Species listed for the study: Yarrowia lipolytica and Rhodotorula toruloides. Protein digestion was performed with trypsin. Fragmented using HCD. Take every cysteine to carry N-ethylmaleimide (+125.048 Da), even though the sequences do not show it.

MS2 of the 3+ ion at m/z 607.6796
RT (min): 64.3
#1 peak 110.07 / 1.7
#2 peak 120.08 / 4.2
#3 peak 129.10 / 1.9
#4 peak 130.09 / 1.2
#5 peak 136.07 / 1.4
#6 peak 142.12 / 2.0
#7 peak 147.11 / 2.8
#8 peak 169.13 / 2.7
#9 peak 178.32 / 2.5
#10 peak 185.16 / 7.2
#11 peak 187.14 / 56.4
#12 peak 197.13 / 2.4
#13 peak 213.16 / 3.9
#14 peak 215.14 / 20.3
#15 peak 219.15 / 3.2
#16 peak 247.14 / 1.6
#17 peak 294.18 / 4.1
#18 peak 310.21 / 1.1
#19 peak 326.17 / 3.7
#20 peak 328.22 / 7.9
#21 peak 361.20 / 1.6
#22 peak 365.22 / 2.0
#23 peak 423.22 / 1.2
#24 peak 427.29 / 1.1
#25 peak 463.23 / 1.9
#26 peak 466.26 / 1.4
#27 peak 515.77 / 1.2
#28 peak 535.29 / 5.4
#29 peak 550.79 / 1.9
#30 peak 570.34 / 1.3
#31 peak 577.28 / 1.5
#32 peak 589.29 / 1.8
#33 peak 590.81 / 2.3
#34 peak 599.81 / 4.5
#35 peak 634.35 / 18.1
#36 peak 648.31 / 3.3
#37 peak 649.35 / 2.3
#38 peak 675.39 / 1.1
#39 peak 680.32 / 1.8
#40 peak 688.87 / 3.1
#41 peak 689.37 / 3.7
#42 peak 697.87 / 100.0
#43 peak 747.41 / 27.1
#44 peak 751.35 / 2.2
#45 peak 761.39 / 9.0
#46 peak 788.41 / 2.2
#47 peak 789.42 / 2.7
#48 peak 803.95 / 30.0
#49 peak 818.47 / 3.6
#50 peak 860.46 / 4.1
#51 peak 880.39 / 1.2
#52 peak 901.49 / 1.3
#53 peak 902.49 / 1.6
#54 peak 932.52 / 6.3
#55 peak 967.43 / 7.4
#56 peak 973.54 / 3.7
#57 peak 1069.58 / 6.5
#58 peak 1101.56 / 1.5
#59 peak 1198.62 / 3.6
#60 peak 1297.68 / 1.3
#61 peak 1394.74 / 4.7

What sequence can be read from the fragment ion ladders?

The 3+ precursor at m/z 607.6796 corresponds to a neutral mass of 1820.017 Da.

The y ladder begins at 19.018 (water plus a proton) and is read from the C-terminus:
y1 147.11: +128.09 = K
y2 294.18: +147.07 = F
y3 365.22: +71.04 = A
y4 466.26: +101.04 = T
y6 634.35: +168.09 = a gap that could be A + P
y8 818.47: +184.12 = a gap that could be A + L/I
y9 932.52: +114.05 = N
y10 1069.58: +137.06 = H
y11 1198.62: +129.04 = E
y12 1297.68: +99.06 = V
y13 1394.74: +97.06 = P
Step from the last y ion to MH+: 426.28 = a gap that this step does not resolve

From the N-terminus, the b series, with one proton (1.007) as its origin:
b2 215.14: +214.13 = a gap that could be L/I + T
b3 328.22: +113.08 = L/I
b4 427.29: +99.07 = V

What the steps support is [gap 214.13]LVPVEHN[gap 184.12][gap 168.09]TAFK; they leave the rest open. Read L as L or I.

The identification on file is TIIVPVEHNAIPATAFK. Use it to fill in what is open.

214.13 Da is TI, whose residues add up to 214.132.
184.12 Da is AI, whose residues add up to 184.121.
168.09 Da is PA, whose residues add up to 168.090.
Its calculated mass is 1820.020 Da, and the precursor gives 1820.017.

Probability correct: 99%
Fragment ions:
147.11: y1
294.18: y2
365.22: y3
466.26: y4
634.35: y6
818.47: y8
932.52: y9
1069.58: y10
535.29: y10^2+
1198.62: y11
599.81: y11^2+
1297.68: y12
649.35: y12^2+
1394.74: y13
697.87: y13^2+
747.41: y14^2+
803.95: y15^2+
215.14: b2
328.22: b3
427.29: b4
129.10: y1-H2O
130.09: y1-NH3
590.81: y11-H2O^2+
688.87: y13-H2O^2+
689.37: y13-NH3^2+
197.13: b2-H2O
310.21: b3-H2O
187.14: a2
185.16: internal-IV-CO
213.16: internal-IV
326.17: internal-PVE
463.23: internal-PVEH
577.28: internal-PVEHN
648.31: internal-PVEHNA
110.07: Imm-H
120.08: Imm-F
Another precursor seems to contribute: VFSEAGFDWR [z=2] - b2 247.14, y2 361.20, y5 680.32, y6 751.35, y7 880.39, y8 967.43